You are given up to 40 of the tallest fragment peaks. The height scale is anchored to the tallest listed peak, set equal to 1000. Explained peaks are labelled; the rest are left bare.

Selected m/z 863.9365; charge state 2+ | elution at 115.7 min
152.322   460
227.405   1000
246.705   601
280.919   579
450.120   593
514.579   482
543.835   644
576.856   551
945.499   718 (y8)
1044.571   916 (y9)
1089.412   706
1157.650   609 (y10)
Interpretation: FGDYSLVELQLETGR - 60%
Observed mass: 1725.858 Da

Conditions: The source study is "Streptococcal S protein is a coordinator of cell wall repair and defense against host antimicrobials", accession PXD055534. Species sampled: Streptococcus pneumoniae D39. Sample conditions: strain: D39; material: cell lysate; medium: C+Y medium; time: exponential phase (OD600 0.2); extract: GFP-Trap pull-down. Enzyme used for proteolysis: trypsin. The mass spectrometer used for acquisition was Orbitrap Exploris 480.